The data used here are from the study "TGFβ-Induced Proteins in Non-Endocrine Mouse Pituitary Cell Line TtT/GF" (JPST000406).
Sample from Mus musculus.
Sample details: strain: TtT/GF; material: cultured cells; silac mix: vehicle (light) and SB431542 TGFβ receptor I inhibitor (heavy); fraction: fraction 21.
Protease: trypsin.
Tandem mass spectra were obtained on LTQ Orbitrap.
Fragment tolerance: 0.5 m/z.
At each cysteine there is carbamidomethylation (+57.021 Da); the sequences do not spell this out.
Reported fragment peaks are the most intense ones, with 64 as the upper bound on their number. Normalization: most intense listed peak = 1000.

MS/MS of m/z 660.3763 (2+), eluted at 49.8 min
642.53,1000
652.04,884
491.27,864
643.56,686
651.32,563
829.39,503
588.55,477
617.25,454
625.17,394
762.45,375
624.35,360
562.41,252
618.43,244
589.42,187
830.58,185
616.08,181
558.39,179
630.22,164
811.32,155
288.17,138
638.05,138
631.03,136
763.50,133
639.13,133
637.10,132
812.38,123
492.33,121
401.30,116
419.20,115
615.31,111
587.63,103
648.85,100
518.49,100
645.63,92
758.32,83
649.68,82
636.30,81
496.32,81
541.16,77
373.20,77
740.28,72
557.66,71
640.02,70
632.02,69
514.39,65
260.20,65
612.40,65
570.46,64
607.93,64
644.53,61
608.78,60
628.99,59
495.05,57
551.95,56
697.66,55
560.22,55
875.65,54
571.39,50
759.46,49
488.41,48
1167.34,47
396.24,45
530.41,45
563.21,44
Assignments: 491.27 (y4+), 492.33 (y4+ iso1), 541.16 (b5-NH3+), 558.39 (b5+), 562.41 (y5+), 651.32 (prec-H2O++), 740.28 (b7-H2O+), 758.32 (b7+), 759.46 (b7+ iso1), 762.45 (y7+), 763.50 (y7+ iso1), 811.32 (b8-H2O+), 829.39 (b8+), 830.58 (b8+ iso1), 875.65 (y8+)
Peptide call: MGQQISLAPIQK[Label:13C(6)]
Estimated confidence: 99%
Alternative assignments: none in contention
Chemical formula: C51[13C]6H100N16O17S
Calculated monoisotopic mass: 1318.7374 Da
Matched intensity: 31%
Measured neutral mass: 1318.738 Da
Order not shown by the fragments: M1-Q4, S6-L7, P9-K12